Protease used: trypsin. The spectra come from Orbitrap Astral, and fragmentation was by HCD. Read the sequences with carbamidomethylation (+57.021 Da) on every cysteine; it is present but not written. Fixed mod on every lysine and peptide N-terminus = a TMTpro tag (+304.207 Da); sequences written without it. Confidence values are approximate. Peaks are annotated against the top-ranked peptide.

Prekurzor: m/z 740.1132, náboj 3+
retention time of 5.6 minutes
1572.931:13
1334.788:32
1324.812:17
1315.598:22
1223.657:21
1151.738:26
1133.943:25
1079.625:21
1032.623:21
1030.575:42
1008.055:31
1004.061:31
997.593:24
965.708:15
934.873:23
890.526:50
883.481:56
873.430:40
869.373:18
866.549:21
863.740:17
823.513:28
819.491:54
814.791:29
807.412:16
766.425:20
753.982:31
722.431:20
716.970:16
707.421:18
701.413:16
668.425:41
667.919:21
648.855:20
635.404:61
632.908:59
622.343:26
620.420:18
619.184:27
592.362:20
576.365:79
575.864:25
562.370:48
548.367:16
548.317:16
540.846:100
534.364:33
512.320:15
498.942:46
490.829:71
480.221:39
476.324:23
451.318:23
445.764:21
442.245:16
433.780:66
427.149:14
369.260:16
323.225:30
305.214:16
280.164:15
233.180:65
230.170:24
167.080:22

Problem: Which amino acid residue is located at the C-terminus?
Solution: Lysine, i.e. K.

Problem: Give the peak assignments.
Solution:
| m/z | ion |
|---|---|
| 305.21 | cleaved tag |
| 369.26 | b(1)++ |
| 433.78 | b(2)++ |
| 442.25 | y(5)++ |
| 451.32 | y(1)+ |
| 540.85 | b(4)++ |
| 576.37 | b(5)++ |
| 632.91 | b(6)++ |
| 635.40 | y(3)-CH4SO+ |
| 668.43 | b(7)++ |
| 722.43 | y(4)-CH4SO+ |
| 819.49 | y(5)-CH4SO+ |
| 866.55 | b(2)+ |
| 883.48 | y(5)+ |
| 890.53 | y(6)-CH4SO+ |

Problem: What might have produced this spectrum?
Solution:
1. KEITALAPSTM(ox)K [95%]
2. KEITALAP(ox)STMK [5%]
The doubt is over which residue is modified.

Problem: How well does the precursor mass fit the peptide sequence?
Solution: The theoretical value, m/z 740.1148, yields a relative error of -2.1 ppm.

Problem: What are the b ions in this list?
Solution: b1, b2, b4, b5, b6 and b7.

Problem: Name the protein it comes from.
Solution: Actin, cytoplasmic 2 (ACTG1, P63261), residues 315 to 326 (not unique: other genes encoding it, 5).